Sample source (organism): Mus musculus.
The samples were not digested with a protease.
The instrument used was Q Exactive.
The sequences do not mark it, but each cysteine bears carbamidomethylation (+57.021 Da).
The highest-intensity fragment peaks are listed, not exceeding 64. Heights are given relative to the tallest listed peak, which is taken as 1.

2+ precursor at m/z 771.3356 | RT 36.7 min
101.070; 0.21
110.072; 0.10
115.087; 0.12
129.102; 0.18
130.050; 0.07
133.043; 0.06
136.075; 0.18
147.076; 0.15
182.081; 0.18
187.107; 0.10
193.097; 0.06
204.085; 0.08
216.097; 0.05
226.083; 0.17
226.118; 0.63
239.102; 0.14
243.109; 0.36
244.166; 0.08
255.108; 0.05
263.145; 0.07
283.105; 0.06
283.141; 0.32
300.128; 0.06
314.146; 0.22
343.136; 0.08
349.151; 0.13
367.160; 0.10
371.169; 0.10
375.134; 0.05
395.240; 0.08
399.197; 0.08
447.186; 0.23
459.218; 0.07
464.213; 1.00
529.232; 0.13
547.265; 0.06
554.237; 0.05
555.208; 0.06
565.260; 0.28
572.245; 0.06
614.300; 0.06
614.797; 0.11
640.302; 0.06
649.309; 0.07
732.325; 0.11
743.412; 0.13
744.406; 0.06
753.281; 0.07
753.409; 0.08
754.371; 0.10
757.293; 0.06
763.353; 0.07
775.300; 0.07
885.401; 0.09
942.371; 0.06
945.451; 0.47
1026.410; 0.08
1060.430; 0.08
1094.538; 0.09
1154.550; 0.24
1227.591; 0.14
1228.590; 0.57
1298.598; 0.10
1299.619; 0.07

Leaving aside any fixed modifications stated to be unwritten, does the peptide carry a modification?
None to report.

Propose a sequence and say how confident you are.
GNQGSQGYGQTPQGY (prob. 99%)

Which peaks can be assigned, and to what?
101.07 -> Q immonium; 136.08 -> Y immonium; 182.08 -> y1; 239.10 -> y2; 283.11 -> b3-NH3; 283.14 -> internal-PQG; 300.13 -> b3; 349.15 -> y3-H2O; 367.16 -> y3; 447.19 -> y4-NH3; 464.21 -> y4; 565.26 -> y5; 572.25 -> b6; 732.33 -> y7-H2O; 775.30 -> b8-NH3

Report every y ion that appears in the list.
y1, y2, y3, y4 and y5.

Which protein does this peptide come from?
TAF15 RNA polymerase II, TATA box binding protein (TBP)-associated factor (Taf15, Q8BQ46), residues 21 to 35 (shared; other genes: 1).